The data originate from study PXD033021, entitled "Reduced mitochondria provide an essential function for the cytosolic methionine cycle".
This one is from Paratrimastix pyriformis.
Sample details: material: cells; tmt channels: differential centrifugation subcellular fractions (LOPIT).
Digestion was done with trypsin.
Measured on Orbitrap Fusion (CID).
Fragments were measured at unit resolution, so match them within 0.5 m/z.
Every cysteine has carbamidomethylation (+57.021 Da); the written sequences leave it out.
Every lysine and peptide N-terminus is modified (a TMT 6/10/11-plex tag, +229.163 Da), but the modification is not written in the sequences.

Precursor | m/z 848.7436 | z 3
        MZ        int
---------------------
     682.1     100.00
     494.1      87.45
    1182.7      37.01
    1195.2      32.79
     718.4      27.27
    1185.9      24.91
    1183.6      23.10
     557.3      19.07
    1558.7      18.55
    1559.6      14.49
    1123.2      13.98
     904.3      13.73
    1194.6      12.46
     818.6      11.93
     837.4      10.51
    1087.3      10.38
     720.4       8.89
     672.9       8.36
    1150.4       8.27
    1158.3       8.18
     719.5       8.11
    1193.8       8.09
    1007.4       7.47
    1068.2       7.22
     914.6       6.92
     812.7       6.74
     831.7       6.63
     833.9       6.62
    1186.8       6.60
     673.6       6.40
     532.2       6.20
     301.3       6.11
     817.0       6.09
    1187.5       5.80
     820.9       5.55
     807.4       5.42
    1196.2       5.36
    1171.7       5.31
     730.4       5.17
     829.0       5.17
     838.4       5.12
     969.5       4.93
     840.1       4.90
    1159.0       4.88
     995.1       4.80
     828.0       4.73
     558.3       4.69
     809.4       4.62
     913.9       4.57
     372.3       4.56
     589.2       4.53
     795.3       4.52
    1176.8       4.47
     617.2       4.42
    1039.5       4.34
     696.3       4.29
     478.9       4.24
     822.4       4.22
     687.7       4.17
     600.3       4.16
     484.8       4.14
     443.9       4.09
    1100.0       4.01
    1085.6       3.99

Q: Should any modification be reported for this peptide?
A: No, nothing to report.

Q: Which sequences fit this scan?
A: AACGEWYDFNDSSVRPITAR
Match probability: 99%

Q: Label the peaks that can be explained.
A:
b1+	301.3
b2+	372.3
y9++	494.1
b3+	532.2
y5+	557.3
y5+ isotope	558.3
b4+	589.2
y12-H2O++	672.9
y12++	682.1
b5+	718.4
b5+ isotope	719.5
y14++	820.9
b6+	904.3
y15++	913.9
y18++	1087.3
b18++	1150.4
b8+	1182.7
b8+ isotope	1183.6
b19++	1185.9
b11+	1558.7
b11+ isotope	1559.6

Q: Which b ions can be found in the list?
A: b1, b2, b3, b4, b5, b6, b8, b11, b18 and b19.

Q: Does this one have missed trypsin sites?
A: No missed cleavages.